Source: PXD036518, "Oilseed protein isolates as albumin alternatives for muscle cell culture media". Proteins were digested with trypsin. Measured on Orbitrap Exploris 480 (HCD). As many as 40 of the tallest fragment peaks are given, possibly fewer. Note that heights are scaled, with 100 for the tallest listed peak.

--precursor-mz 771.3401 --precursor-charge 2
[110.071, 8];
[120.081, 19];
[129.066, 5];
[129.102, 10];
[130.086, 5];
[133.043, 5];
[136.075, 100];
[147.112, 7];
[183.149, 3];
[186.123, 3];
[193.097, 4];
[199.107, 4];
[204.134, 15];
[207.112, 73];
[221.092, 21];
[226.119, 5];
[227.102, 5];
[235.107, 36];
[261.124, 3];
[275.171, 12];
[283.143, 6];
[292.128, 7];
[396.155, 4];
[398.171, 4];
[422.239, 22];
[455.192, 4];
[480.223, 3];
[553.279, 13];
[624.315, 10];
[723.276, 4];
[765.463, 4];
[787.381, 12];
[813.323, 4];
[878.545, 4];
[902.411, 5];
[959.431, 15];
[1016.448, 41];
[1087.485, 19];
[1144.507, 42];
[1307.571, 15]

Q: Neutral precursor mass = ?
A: The expression (m/z − 1.00728) × 2 evaluates to 1540.666 Da.

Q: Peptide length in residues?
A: The peptide is 15 residues long.

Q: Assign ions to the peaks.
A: immonium Y (136.075), a2 (207.112), y12 (1144.507), y10 (1016.448), b2 (235.107), y4 (422.239), int(YG) (221.092), y11 (1087.485), immonium F (120.081), y9 (959.431), y13 (1307.571), y2 (204.134), y5 (553.279), y7 (787.381), y3 (275.171), y1-H2O (129.102), y6 (624.315), y1 (147.112), int(YGA) (292.128), y8 (902.411), y1-NH3 (130.086), int(GA) (129.066), b3 (398.171), b4 (455.192), int(YG-CO) (193.097), y2-H2O (186.123)

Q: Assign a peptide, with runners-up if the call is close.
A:
1) SFYGAGGDYAMFAGK [high, 99%]

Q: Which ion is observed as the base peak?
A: The m/z 136.075 peak is immonium Y, meaning the immonium ion of tyrosine.